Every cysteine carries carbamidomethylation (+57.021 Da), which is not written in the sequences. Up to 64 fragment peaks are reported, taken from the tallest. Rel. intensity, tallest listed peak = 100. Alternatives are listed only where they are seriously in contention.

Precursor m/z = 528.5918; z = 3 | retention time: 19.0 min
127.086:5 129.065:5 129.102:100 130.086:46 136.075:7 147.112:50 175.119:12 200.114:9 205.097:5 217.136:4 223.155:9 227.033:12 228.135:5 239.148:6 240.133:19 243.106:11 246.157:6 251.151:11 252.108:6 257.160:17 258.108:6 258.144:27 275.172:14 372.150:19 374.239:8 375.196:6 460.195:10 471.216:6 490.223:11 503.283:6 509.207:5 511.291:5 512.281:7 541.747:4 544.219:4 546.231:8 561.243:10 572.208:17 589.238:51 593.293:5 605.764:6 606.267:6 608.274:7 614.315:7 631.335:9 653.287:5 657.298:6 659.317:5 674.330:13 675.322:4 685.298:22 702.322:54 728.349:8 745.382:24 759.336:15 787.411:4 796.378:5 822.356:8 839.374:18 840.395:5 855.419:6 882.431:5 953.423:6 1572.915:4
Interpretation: [+43.0058]-RMEELHNQEVQK, probable
Modifications: carbamylation on the N-terminus
Calculated mass: 1582.7522 Da
Precursor error: +0.9 ppm
Matched intensity: 76%
Bonds covered: 10 of 11
Source protein: Non-POU domain-containing octamer-binding protein (NONO, Q15233)
Location: 325-336
Protein's organism: Homo sapiens
Measured neutral mass: 1582.754 Da
Peak labels: 129.102 -> y1-18; 130.086 -> y1-17; 147.112 -> y1; 200.114 -> b1; 223.155 -> internal LH-28; 228.135 -> internal VQ; 243.106 -> internal NQ; 251.151 -> internal LH; 252.108 -> internal HN; 257.160 -> y2-18; 258.108 -> internal QE; 258.144 -> y2-17; 275.172 -> y2; 372.150 -> internal NQE; 374.239 -> y3; 460.195 -> b3; 471.216 -> internal NQEV; 503.283 -> y4; 509.207 -> internal HNQE; 561.243 -> a4; 572.208 -> b4-17; 589.238 -> b4; 605.764 -> b9^2; 606.267 -> b9^2 isotope; 614.315 -> y5-17; 631.335 -> y5; 674.330 -> a5; 685.298 -> b5-17; 702.322 -> b5; 728.349 -> y6-17; 745.382 -> y6; 822.356 -> b6-17; 839.374 -> b6; 882.431 -> y7; 953.423 -> b7

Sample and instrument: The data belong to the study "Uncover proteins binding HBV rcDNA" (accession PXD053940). Material from Homo sapiens was analysed. Sample conditions: strain: HepG2-NTCP-K7; material: cell extract; time: 5 min; extract: streptavidin bead pull-down, urea elution. Digestion protease: trypsin. Spectra were acquired by HCD fragmentation; the instrument was Orbitrap Exploris 480.